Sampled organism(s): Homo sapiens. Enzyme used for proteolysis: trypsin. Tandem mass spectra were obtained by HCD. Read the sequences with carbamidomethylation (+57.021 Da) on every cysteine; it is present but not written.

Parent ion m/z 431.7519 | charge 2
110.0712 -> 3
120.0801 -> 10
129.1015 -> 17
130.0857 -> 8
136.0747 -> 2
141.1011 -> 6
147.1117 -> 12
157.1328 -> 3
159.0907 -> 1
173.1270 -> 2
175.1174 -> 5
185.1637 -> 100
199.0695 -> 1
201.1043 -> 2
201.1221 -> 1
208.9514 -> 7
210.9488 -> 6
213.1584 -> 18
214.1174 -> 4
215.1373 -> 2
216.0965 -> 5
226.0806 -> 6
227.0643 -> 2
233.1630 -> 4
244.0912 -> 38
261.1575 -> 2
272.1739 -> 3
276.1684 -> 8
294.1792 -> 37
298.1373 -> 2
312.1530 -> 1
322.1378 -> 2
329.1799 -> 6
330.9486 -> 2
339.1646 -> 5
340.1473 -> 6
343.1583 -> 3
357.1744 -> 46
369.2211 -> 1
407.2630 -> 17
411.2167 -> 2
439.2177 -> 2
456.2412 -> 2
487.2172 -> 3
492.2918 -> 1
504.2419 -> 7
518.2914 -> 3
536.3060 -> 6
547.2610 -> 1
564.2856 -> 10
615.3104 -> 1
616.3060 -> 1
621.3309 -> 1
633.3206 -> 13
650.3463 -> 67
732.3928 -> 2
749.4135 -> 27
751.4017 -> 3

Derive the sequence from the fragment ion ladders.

The precursor's neutral mass is 861.489 Da, given m/z 431.7519 and charge 2+.

y series, C-terminal end first, starting from the mass of water plus a proton (19.018):
y1 147.1117: +128.0939 = K
y2 294.1792: +147.0675 = F
y3 407.2630: +113.0838 = L/I
y4 536.3060: +129.0430 = E
y5 650.3463: +114.0403 = N
y6 749.4135: +99.0672 = V
Gap between the last y ion and the whole peptide (MH+): 113.08 = L/I

b ladder, starting at 1.007 for a proton, read from the N-terminus:
b2 213.1584: +212.1511 = a gap that could be L/I + V
b4 456.2412: +243.0828 = a gap that could be D + Q, or E + N, or G + W
MH+ less water exceeds the last b ion by 388.24, corresponding to a gap, left open

Peptide: IVNELFK | calculated mass: 861.496 Da. The ladders do not distinguish L from I.

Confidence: firm, 99%
Annotated peaks: imm F = 120.0801 | y1-H2O = 129.1015 | y1-NH3 = 130.0857 | y1 = 147.1117 | a2 = 185.1637 | b2 = 213.1584 | int VN = 214.1174 | int NE-CO = 216.0965 | int NE-H2O = 226.0806 | int LF-CO = 233.1630 | int NE = 244.0912 | int LF = 261.1575 | y2-H2O = 276.1684 | y2 = 294.1792 | int NEL-H2O = 339.1646 | int VNE = 343.1583 | int NEL = 357.1744 | y3 = 407.2630 | b4-NH3 = 439.2177 | b4 = 456.2412 | int NELF = 504.2419 | y4-H2O = 518.2914 | y4 = 536.3060 | y5-NH3 = 633.3206 | y5 = 650.3463 | y6-NH3 = 732.3928 | y6 = 749.4135